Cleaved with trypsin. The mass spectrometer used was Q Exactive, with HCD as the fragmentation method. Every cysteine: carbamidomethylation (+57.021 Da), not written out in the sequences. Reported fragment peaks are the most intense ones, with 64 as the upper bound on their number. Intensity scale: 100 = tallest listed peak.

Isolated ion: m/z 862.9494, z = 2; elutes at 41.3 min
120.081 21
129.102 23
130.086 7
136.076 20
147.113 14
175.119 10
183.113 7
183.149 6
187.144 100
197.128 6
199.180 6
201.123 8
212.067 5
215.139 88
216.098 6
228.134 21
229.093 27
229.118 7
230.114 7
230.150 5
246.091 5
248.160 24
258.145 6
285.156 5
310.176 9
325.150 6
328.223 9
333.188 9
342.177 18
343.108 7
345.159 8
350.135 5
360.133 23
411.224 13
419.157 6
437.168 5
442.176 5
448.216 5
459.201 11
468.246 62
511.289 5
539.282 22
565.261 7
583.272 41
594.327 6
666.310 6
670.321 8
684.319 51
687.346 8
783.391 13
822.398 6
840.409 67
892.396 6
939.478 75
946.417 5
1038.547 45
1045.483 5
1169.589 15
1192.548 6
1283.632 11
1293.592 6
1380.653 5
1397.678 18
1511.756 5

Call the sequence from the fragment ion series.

The 2+ precursor ion, m/z 862.9494, has neutral mass 1723.884 Da.

y ladder, read from the C-terminal end, beginning with water plus a proton (19.018):
y1 147.113: +128.095 = K
y2 248.160: +101.047 = T
y3 411.224: +163.064 = Y
y4 468.246: +57.022 = G
y5 583.272: +115.026 = maybe D
y6 684.319: +101.047 = T
y7 783.391: +99.072 = V
y8 840.409: +57.018 = G
y9 939.478: +99.069 = V
y10 1038.547: +99.069 = V
y11 1169.589: +131.042 = M
y12 1283.632: +114.043 = N
y13 1397.678: +114.046 = N
Subtract the last y ion from the whole peptide (MH+): 327.21 = an unassigned stretch

With a proton (1.007) as the starting point, the b ladder from the N-terminus reads:
b2 215.139: +214.132 = maybe L/I + T; order not shown
b3 328.223: +113.084 = L/I
b? 687.346: +359.123 = an unassigned stretch

From these steps alone: (214.132 Da)LNNMVVGVT(115.026 Da)GYTK. L stands for leucine or isoleucine, which have the same mass.

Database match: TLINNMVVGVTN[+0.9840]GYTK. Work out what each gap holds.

214.132 Da is TL, whose residues add up to 214.132.
115.026 Da is N[+0.9840], whose residues add up to 115.027.
The peptide's calculated mass is 1723.881 Da.

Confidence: 99%
Annotation: y1-H2O = 129.102, y1-NH3 = 130.086, Imm-Y = 136.076, y1 = 147.113, int. VT-H2O = 183.113, a2 = 187.144, b2-H2O = 197.128, int. VT = 201.123, b2 = 215.139, int. IN = 228.134, int. NN = 229.093, y2-H2O = 230.150, int. NM = 246.091, y2 = 248.160, int. GVT = 258.145, b3 = 328.223, int. INN = 342.177, int. NMV = 345.159, int. NNM = 360.133, y3 = 411.224, int. TN[+0.9840]GY = 437.168, int. NNMV = 459.201, y4 = 468.246, b5-NH3 = 539.282, y5-H2O = 565.261, y5 = 583.272, y6-H2O = 666.310, b6-NH3 = 670.321, y6 = 684.319, b6 = 687.346, y7 = 783.391, y8-H2O = 822.398, y8 = 840.409, y9 = 939.478, y10 = 1038.547, y11 = 1169.589, y12 = 1283.632, y13-NH3 = 1380.653, y13 = 1397.678